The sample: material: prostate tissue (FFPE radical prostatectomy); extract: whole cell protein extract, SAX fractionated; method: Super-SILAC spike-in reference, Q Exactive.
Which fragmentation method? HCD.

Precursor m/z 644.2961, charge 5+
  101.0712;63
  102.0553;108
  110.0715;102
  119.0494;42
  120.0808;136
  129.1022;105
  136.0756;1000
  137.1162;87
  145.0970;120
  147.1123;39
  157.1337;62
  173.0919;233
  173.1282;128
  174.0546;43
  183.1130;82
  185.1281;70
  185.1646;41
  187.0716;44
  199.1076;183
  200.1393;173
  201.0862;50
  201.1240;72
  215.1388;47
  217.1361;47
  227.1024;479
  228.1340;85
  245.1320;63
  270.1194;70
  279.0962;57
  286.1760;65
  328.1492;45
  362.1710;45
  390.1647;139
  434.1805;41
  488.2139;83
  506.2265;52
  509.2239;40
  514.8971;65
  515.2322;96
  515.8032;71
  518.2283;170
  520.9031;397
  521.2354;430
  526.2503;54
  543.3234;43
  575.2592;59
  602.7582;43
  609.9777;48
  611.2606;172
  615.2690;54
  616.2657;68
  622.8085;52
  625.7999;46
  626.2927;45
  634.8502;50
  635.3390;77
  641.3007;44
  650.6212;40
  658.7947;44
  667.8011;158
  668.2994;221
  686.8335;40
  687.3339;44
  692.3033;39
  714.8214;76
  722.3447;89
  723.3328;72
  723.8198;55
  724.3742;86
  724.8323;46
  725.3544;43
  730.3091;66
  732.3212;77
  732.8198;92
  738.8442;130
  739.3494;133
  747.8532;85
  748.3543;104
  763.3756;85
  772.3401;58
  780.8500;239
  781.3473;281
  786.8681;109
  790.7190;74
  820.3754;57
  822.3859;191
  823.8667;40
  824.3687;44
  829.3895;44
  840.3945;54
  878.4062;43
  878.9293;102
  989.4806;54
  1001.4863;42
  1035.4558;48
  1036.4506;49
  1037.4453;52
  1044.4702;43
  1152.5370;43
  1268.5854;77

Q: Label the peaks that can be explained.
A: immonium Y = 136.0756, internal PE = 227.1024, y(14)^3 iso1 = 521.2354, y(14)^3 = 520.9031, y(14)^2 iso1 = 781.3473, y(14)^2 = 780.8500, y(12)^2 iso1 = 668.2994, internal TP = 199.1076, a(2) = 200.1393, y(11)^2 = 611.2606, y(9)^2 = 518.2283, y(12)^2 = 667.8011, internal PEY = 390.1647, b(12)-NH3^2 = 739.3494, b(12)-H2O^2 = 738.8442, immonium E = 102.0553, b(12)^2 iso1 = 748.3543, immonium H = 110.0715, y(13)^2 iso1 = 732.8198, internal PKYC(cam)LT = 763.3756, b(12)^2 = 747.8532, b(2) = 228.1340, b(4)-H2O = 488.2139, y(13)^2 = 732.3212, b(10) = 1268.5854, y(13)-H2O^2 = 723.3328, y(2) = 270.1194, y(6) = 730.3091, a(1) = 101.0712, y(15)^3 = 575.2592, y(14)-NH3^2 = 772.3401, internal YD = 279.0962, b(13)-H2O^2 = 820.3754, y(13)-NH3^2 = 723.8198, y(5) = 615.2690, internal PELGE = 526.2503, b(4) = 506.2265, b(8)-NH3 = 1037.4453, b(8)-H2O = 1036.4506, y(9) = 1035.4558, internal LT = 215.1388, b(10)-H2O^2 = 625.7999, internal TPE = 328.1492, b(10)-NH3^2 = 626.2927, b(13)^2 = 829.3895, internal GE = 187.0716, y(12)-H2O^2 = 658.7947, y(11)-NH3^2 = 602.7582, y(7)^2 = 434.1805, y(17)^3 = 650.6212

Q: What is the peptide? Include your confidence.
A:
1) QVYDPKYC(cam)LTPEYPELGEPAHN(deam)HHAHN	0.95

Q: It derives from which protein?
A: Calponin-1 (CNN1, P51911), residues 266 to 292.

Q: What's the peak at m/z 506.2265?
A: The ion b(4) accounts for m/z 506.2265: the first 4 residues (QVYD), charge 1+.